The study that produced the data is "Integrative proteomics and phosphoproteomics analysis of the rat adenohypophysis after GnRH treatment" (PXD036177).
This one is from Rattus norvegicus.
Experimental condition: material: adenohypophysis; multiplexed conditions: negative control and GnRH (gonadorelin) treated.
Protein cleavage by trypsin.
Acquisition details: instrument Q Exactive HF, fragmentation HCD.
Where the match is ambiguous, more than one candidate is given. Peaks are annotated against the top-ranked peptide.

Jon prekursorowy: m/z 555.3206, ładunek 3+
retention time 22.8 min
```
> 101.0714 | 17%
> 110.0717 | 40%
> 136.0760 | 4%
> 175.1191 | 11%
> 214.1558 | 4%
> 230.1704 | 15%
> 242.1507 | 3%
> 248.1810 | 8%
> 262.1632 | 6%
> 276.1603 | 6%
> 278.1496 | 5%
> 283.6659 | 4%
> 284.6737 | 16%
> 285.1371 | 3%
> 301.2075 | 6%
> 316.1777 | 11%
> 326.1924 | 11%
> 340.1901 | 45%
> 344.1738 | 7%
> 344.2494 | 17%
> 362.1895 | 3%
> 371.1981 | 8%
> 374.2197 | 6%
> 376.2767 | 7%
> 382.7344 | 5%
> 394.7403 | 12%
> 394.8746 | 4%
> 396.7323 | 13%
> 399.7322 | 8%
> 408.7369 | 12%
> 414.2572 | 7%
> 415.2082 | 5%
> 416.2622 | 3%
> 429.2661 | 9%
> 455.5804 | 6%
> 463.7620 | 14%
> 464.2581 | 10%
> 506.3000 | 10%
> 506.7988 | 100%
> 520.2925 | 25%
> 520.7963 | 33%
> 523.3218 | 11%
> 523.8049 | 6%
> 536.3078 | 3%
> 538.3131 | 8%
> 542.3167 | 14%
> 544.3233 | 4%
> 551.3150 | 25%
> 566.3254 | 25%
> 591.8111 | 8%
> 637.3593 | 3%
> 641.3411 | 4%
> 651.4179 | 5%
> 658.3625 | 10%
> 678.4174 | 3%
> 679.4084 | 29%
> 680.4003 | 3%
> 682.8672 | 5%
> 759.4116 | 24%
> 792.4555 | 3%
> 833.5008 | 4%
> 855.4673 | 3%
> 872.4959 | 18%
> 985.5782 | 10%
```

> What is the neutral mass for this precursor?
1662.940 Da. Working: subtract the proton mass 1.00728 from the m/z, then multiply by 3.

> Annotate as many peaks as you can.
mz,ion
101.0714,immonium Q
110.0717,immonium H
175.1191,y1
230.1704,intact tag
276.1603,b3 2+
340.1901,b4 2+
396.7323,b5 2+
414.2572,b2
416.2622,y3
523.3218,a3
544.3233,y4
551.3150,b3
641.3411,y5-NH3
658.3625,y5
759.4116,y6
792.4555,b5
855.4673,y7-NH3
872.4959,y7
985.5782,y8

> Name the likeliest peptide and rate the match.
[+229.1629]-PSHQLLTNQLQR
Assignment confidence: confident

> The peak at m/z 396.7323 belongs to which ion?
m/z 396.7323 corresponds to b5 2+, i.e. the first 5 residues (PSHQL), charge 2+.

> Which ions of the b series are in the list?
b2, b3, b4 and b5.

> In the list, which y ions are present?
y1, y3, y4, y5, y6, y7 and y8.

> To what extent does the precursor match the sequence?
m/z (calc) = 555.3196; error = +1.9 ppm.